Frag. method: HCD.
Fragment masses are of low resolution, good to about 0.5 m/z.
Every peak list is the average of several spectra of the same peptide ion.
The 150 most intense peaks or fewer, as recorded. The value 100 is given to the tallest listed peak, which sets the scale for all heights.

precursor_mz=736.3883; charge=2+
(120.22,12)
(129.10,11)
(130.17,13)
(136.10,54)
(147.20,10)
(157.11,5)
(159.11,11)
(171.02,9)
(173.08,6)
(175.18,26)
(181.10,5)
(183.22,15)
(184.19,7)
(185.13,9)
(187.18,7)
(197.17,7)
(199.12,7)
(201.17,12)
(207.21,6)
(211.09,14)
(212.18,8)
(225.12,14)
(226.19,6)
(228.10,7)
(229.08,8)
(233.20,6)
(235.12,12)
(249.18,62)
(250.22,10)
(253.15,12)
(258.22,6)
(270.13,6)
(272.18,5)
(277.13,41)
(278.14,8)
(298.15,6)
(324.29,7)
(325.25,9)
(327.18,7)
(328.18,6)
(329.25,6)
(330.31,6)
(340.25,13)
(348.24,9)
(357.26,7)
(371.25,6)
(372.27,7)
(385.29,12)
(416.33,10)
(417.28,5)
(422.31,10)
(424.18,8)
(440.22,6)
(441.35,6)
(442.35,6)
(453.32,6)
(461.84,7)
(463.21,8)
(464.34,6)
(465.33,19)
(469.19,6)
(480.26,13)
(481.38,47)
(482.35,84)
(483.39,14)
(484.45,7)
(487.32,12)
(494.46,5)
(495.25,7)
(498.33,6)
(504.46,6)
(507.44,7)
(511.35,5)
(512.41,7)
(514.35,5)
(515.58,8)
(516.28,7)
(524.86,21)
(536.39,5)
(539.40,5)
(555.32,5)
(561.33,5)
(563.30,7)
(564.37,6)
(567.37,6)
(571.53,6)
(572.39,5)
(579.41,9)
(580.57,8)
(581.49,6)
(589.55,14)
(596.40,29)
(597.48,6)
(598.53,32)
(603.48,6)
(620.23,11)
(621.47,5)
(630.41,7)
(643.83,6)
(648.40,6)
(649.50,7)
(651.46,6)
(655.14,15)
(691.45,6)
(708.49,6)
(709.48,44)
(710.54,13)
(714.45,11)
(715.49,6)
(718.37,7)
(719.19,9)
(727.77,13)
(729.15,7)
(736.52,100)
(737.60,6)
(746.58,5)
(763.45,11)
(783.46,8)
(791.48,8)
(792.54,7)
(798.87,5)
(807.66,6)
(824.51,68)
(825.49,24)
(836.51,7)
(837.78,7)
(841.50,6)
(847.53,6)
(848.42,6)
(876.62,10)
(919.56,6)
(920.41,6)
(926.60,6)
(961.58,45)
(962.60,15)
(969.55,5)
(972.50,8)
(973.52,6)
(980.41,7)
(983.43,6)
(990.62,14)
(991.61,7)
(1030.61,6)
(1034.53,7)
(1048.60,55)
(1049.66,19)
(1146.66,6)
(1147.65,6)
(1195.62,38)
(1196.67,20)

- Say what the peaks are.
  175.18	y1
385.29	y3
482.35	y4
596.40	y5
709.48	y6
824.51	y7
961.58	y8
481.38	y8(2+)
1048.60	y9
524.86	y9(2+)
1195.62	y10
598.53	y10(2+)
655.14	y11(2+)
277.13	b2
424.18	b3
511.35	b4
648.40	b5
763.45	b6
990.62	b8
157.11	y1-18
465.33	y4-17
579.41	y5-17
691.45	y6-18
1030.61	y9-18
630.41	b5-18
972.50	b8-18
249.18	a2
120.22	immonium F
483.39	y4 13C
597.48	y5 13C
710.54	y6 13C
825.49	y7 13C
962.60	y8 13C
991.61	b8 13C
1049.66	y9 13C
1196.67	y10 13C

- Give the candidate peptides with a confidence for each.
  YLFSHDLNPPIR (confident)

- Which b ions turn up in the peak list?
  b2, b3, b4, b5, b6 and b8.

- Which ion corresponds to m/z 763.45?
  Peak m/z 763.45 -> b6: the first 6 residues (YLFSHD), charge 1+.